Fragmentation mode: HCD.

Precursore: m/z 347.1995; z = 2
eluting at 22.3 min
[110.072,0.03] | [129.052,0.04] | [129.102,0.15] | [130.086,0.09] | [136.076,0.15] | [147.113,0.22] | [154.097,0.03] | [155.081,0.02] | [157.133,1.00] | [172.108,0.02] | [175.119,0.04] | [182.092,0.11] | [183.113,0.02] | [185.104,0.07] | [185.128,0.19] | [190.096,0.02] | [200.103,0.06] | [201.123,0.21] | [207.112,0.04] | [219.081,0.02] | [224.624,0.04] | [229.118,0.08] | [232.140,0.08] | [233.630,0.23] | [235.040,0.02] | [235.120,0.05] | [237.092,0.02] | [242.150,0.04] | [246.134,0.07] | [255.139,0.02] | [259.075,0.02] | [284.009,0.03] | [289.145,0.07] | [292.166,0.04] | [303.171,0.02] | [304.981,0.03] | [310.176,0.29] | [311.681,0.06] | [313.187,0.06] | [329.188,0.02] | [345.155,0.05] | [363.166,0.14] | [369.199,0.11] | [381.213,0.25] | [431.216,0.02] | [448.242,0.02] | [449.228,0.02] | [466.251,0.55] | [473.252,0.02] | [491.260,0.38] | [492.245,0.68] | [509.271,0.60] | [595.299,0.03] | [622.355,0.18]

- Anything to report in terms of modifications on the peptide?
  The answer is no.

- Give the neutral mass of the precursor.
  Taking the proton mass 1.00728 off the m/z and then multiplying by 2 gives 692.384 Da.

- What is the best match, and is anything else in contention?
  ALQAYK
Chance of being right: 98%

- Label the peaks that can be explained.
  y1-H2O at 129.102, y1-NH3 at 130.086, imm(Y) at 136.076, y1 at 147.113, a2 at 157.133, QA-CO internal at 172.108, b2 at 185.128, QA internal at 200.103, LQ internal at 242.150, y4++ at 255.139, y2-H2O at 292.166, y5-NH3++ at 303.171, y2 at 310.176, y5++ at 311.681, b3 at 313.187, QAY internal at 363.166, y3 at 381.213, y4-H2O at 491.260, y4-NH3 at 492.245, y4 at 509.271, y5 at 622.355

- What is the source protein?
  Granule associated Rac and RHOG effector protein 1 (GARRE1, O15063), residues 280 to 285 (not unique: other genes encoding it, 1).

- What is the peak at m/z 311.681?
  At m/z 311.681: y5++, corresponding to the last 5 residues (LQAYK), charge 2+.